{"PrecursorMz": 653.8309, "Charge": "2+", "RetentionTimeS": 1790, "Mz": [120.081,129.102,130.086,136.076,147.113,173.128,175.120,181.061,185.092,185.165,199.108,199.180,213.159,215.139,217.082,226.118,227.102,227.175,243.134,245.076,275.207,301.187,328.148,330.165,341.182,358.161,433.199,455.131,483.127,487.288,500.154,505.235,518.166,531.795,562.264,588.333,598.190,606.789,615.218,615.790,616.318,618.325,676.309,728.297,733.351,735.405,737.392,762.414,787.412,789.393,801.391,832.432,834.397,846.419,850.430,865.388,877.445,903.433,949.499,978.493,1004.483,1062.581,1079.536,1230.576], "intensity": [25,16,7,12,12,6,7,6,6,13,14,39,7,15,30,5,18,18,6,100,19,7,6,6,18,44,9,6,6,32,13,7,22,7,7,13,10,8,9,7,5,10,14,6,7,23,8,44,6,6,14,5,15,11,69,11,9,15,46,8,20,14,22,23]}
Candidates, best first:
1. DELVDFTPDKK (99%)
Chemical formula: C58H91N13O21 | Monoisotopic mass: 1305.6452 Da | Error: +1.5 ppm | Share of listed intensity explained: 52% | Backbone bonds with an ion: 8 of 10 | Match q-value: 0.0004 | Measured neutral mass: 1305.647 Da | Termini: one end was not made by the enzyme
Ions assigned:
m/z 120.081: F immonium
m/z 129.102: y1-H2O
m/z 130.086: y1-NH3
m/z 147.113: y1
m/z 185.165: LV-CO internal
m/z 199.108: TP internal
m/z 213.159: LV internal
m/z 215.139: EL-CO internal
m/z 217.082: a2
m/z 243.134: EL internal
m/z 245.076: b2
m/z 275.207: y2
m/z 330.165: a3
m/z 341.182: PDK internal
m/z 358.161: b3
m/z 487.288: y4
m/z 531.795: y9++
m/z 588.333: y5
m/z 735.405: y6
m/z 850.430: y7
m/z 949.499: y8
m/z 1062.581: y9

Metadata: Protease for the digest: trypsin. Which fragmentation method? HCD.